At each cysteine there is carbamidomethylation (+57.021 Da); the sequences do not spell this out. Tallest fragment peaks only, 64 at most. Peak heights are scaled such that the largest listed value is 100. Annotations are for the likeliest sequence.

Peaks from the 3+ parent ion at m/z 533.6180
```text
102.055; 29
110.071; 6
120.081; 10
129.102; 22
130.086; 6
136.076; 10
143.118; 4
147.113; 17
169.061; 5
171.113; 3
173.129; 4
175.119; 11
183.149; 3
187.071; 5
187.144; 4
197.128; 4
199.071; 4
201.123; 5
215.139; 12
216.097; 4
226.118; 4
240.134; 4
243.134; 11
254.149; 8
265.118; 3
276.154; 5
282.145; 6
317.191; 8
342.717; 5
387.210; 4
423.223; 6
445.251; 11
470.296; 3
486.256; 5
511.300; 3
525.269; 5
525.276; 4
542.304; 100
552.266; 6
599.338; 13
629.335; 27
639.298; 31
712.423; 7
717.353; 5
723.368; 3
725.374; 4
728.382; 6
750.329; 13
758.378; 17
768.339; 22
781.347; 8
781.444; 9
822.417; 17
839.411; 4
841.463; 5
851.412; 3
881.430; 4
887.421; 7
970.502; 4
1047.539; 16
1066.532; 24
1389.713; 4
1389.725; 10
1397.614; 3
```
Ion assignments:
  175.119 y1 +R
  317.191 y3 +AA
  445.251 y4 +Q
  542.304 y5 +P
  629.335 y6 +S
  758.378 y7 +E
  887.421 y8 +E
  243.134 b2 +LE
  486.256 b4 +KD
  599.338 b5 +L
  712.423 b6 +L
  841.463 b7 +E
  970.502 b8 +E
  525.276 y5-NH3
  215.139 a2
  470.296 int KDLL
  102.055 E immonium
ID: LEKDLLEESPQAAR [very high]
Mods: none; Elemental formula: C68H115N19O25; Matched intensity: 43%; Bond coverage: 10 of 13; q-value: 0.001; Measured neutral mass: 1597.832 Da; Stretches of unproven order: L1-E2, K3-D4

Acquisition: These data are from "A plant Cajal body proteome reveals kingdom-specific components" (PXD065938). The sample analysed here came from Nicotiana benthamiana. The proteins underwent trypsin digestion. Peaks come from MaxQuant's processed lists, in which most multiply charged fragments are given as 1+.